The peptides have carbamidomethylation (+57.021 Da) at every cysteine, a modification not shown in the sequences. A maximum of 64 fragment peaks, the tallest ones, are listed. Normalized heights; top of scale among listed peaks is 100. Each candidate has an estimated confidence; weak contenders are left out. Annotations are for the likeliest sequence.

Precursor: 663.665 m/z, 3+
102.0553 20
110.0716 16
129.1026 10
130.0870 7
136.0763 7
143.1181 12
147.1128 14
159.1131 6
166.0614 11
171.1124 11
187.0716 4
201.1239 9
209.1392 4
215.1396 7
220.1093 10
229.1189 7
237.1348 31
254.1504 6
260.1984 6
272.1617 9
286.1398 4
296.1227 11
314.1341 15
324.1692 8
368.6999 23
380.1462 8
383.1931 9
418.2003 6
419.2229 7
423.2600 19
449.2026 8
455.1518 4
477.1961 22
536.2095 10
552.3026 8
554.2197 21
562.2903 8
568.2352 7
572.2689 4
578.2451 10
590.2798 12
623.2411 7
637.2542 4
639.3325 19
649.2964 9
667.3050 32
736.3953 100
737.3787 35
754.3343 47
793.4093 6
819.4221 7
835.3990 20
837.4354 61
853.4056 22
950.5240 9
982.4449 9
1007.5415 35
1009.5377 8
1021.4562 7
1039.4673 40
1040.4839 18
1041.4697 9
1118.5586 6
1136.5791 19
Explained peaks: 102.06 [Imm-E] | 110.07 [Imm-H] | 129.10 [y1-H2O] | 130.09 [y1-NH3] | 136.08 [Imm-Y] | 143.12 [internal GI-CO] | 147.11 [y1] | 171.11 [internal GI] | 187.07 [internal EG] | 201.12 [internal LS] | 209.14 [a2] | 215.14 [internal IT] | 229.12 [internal DL] | 237.13 [b2] | 254.15 [internal GIT-H2O] | 260.20 [y2] | 272.16 [internal GIT] | 286.14 [internal VEG] | 296.12 [internal PSE-H2O] | 314.13 [internal PSE] | 324.17 [b3] | 368.70 [y6++] | 380.15 [internal SEY] | 418.20 [b8-H2O++] | 419.22 [y7++] | 423.26 [y3] | 455.15 [internal HSDD] | 477.20 [internal PSEY] | 536.21 [b5-H2O] | 552.30 [y4] | 554.22 [b5] | 590.28 [internal PSEYL] | 639.33 [y5] | 649.30 [b6-H2O] | 667.31 [b6] | 736.40 [y6] | 754.33 [b7] | 819.42 [y7-H2O] | 835.40 [b8-H2O] | 837.44 [y7] | 853.41 [b8] | 950.52 [y8] | 982.44 [b9] | 1007.54 [y9] | 1021.46 [b10-H2O] | 1039.47 [b10] | 1118.56 [y10-H2O] | 1136.58 [y10]
Best match: VHSDDLSVEGITPSEYLK [firm]
Modifications: none
Elemental formula: C87H137N21O32
Monoisotopic mass: 1987.9739 Da
Share of listed intensity explained: 83%
Source protein: Sucrose synthase (SHCRBa_119_B13_R_140, A0A059Q181)
Observed mass: 1987.973 Da

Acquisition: The digesting enzyme was trypsin. Run on Q Exactive.